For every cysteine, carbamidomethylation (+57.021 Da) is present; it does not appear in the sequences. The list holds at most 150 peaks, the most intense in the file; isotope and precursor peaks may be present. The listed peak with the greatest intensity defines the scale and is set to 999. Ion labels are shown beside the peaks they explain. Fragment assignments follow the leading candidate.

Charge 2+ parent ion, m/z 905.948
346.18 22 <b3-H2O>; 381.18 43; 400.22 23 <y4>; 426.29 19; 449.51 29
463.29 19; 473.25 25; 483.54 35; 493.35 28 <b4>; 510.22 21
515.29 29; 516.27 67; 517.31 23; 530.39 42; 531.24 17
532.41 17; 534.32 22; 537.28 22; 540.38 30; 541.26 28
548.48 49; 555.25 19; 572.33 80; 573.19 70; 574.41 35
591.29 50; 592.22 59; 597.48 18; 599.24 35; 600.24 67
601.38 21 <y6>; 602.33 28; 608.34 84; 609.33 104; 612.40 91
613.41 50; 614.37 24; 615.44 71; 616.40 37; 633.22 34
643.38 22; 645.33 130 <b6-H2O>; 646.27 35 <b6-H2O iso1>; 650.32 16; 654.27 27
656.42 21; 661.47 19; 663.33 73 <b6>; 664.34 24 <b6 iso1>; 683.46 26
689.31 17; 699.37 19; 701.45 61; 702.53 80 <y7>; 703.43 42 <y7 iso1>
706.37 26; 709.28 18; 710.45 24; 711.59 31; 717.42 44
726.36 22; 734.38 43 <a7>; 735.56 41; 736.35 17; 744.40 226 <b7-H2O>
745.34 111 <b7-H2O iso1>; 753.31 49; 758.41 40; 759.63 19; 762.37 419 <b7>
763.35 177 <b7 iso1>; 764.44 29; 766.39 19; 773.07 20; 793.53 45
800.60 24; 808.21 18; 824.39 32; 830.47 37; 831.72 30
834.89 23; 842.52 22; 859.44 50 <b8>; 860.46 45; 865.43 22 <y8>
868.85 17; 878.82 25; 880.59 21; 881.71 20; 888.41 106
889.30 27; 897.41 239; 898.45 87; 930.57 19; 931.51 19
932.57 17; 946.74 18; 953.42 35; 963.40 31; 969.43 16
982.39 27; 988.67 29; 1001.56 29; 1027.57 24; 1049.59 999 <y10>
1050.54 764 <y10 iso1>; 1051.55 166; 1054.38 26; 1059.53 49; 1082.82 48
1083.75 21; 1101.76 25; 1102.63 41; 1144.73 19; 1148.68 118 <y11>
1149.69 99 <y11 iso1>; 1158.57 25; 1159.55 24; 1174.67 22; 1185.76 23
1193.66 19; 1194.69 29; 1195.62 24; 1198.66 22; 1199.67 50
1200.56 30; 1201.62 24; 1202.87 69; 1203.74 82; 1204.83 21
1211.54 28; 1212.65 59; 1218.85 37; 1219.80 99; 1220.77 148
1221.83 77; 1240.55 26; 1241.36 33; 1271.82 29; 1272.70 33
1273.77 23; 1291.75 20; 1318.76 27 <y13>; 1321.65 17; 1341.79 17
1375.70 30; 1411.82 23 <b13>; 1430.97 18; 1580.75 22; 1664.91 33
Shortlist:
1) ESFEGLVPSYTSNPGVK: 90%
Modified residues: none | Elemental formula: C81H123N19O28 | Monoisotopic mass: 1809.8785 Da | Intensity explained: 42% | Cleavages seen: 8 of 16 | Taxon: Cutibacterium granulosum | Measured neutral mass: 1809.881 Da

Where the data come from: The sample analysed here came from Cutibacterium granulosum DSM 20700. Peptides were produced with trypsin as the protease. MS2 spectra: CID, acquired on Orbitrap Fusion Lumos. The fragment scans are low resolution (about ±0.5 m/z).